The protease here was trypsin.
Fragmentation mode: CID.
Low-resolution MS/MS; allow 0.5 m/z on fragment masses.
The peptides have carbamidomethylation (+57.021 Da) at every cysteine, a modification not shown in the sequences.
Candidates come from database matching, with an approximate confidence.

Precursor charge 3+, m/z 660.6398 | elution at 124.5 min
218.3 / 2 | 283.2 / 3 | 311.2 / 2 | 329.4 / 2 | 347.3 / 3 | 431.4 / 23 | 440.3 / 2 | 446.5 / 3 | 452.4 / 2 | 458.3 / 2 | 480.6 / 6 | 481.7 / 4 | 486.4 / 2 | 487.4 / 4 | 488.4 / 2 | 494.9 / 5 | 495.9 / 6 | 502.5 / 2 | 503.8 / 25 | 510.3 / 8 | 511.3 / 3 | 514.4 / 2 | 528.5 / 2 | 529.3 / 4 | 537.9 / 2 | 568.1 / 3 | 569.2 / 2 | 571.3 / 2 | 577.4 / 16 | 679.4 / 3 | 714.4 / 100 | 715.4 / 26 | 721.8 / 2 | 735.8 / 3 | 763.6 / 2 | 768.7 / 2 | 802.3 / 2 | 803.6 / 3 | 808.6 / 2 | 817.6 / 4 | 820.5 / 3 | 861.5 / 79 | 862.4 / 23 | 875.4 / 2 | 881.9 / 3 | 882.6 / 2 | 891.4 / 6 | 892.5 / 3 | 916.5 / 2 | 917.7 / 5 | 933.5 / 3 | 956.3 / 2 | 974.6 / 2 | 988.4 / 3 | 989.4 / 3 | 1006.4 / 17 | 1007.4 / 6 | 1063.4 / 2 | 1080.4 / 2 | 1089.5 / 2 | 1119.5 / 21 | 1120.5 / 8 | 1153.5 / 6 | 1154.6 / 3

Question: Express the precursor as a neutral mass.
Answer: Taking the proton mass 1.00728 off the m/z and then multiplying by 3 gives 1978.898 Da.

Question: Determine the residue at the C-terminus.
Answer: Lysine (K)

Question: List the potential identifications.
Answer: WQHFYEDIFGFYEAK
Conf.: 99%
Also possible: -

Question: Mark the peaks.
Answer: {"y3": 347.3, "y4": 510.3, "y6": 714.4, "y7": 861.5, "y7^2": 431.4, "y9": 1089.5, "b6": 891.4, "b7": 1006.4, "b7^2": 503.8, "b8": 1119.5, "b11^2": 735.8, "b12^2": 817.6, "b13^2": 881.9, "b7-18": 988.4, "y4 isotope": 511.3, "y6 isotope": 715.4, "y7 isotope": 862.4, "b6 isotope": 892.5, "b7 isotope": 1007.4, "b8 isotope": 1120.5}